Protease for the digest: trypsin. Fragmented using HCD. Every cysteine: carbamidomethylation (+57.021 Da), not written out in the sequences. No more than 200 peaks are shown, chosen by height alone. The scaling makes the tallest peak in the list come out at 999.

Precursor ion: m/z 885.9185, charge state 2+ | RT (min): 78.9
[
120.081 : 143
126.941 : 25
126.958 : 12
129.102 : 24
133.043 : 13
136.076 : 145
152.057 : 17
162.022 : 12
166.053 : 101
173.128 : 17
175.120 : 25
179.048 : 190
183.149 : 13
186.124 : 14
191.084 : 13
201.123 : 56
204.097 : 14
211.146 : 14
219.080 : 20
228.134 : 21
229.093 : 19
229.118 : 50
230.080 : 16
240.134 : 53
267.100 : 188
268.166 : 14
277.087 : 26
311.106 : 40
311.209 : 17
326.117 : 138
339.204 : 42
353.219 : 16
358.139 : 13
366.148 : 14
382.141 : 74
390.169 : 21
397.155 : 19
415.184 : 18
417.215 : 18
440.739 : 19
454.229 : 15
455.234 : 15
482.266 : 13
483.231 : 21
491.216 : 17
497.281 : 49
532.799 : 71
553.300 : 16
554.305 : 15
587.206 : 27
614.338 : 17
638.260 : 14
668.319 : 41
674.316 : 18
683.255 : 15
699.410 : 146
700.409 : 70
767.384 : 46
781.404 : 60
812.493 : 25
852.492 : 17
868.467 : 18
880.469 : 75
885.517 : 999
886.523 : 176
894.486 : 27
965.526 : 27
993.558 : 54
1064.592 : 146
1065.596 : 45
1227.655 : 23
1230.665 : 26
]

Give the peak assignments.
179.048 y1, 326.117 y2, 397.155 y3, 268.166 b3, 339.204 b4, 767.384 b8, 880.469 b9, 993.558 b10, 1064.592 b11, 1227.655 b12, 311.209 a4, 240.134 int. PAA, 366.148 int. M(+15.99)AF, 382.141 int. AYM(+15.99), 120.081 imm. F, 133.043 imm. C(cam), 136.076 imm. Y, 1065.596 b11 13C

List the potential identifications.
VPAAGWGQILAYM(+15.99)AFC - 0.99

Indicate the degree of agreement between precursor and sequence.
The m/z calculates to 885.9207, so the error is -2.5 ppm.

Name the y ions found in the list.
y1, y2 and y3.

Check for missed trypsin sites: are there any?
No site was missed.

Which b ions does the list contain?
b3, b4, b8, b9, b10, b11 and b12.